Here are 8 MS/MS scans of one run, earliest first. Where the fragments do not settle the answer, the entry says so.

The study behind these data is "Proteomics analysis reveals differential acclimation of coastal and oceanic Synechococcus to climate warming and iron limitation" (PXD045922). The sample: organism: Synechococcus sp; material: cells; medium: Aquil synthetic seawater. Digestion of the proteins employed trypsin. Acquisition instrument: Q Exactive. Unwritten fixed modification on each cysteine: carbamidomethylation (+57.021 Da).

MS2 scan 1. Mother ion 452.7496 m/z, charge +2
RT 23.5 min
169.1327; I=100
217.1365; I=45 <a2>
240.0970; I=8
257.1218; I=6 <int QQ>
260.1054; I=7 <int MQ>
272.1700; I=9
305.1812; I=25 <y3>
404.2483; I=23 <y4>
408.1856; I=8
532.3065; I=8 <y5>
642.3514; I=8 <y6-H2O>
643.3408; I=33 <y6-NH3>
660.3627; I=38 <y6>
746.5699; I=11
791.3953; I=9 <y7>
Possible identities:
#1 LMQQVASK	99%

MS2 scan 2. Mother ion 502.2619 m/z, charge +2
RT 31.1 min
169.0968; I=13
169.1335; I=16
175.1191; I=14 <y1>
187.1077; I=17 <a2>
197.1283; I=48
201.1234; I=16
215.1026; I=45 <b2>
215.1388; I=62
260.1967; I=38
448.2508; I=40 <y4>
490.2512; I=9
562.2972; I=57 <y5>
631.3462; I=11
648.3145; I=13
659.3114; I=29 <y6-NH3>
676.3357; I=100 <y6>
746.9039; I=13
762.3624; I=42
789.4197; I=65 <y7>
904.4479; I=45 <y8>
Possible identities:
#1 VDLNNSSVR	99%

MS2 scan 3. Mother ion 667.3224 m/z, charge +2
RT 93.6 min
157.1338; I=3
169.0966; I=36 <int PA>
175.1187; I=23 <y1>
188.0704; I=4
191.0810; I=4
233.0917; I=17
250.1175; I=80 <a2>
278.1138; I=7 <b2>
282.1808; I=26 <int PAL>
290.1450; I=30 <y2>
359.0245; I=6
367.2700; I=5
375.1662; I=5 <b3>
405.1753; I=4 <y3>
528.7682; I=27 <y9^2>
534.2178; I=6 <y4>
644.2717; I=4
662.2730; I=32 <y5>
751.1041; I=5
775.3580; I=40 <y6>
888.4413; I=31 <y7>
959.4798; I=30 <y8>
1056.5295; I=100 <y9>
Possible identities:
#1 NYPALLQEDDR	99%

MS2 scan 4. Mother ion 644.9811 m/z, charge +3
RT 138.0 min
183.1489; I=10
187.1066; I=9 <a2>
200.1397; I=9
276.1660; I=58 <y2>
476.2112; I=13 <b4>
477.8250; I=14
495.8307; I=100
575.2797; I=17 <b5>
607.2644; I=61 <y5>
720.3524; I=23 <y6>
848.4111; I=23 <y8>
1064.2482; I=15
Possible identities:
#1 VDFNVPLNDAGAITDDTR	90%

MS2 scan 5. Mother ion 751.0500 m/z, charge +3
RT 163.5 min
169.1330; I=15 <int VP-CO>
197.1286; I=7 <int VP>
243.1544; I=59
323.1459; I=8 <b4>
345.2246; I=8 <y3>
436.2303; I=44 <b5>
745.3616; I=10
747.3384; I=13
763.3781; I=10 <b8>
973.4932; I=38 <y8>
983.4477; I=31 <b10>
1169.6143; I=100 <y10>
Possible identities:
#1 HGGAIPETYGVPVEEIQEGIR	90%

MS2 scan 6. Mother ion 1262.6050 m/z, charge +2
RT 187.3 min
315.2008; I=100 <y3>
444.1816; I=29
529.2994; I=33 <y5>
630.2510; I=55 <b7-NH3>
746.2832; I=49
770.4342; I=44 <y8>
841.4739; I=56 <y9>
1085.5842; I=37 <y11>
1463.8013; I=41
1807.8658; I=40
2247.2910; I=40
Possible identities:
#1 AGAEGFNAASGEYVDMLAAGIVDPAK	60%
#2 other	40%

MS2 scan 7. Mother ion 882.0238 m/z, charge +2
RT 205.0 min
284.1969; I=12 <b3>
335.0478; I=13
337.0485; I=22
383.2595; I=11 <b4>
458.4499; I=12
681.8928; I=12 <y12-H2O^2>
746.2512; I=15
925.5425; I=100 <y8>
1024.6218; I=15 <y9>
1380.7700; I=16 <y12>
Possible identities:
#1 IGLVQDLVPVLEQIAR	90%

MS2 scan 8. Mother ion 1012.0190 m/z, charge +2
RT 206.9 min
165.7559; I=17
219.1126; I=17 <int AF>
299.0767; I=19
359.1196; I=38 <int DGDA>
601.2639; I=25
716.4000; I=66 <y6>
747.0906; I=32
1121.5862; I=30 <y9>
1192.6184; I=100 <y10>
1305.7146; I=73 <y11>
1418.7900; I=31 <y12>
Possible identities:
#1 VDGDAFLLAEYIAQQLEK	90%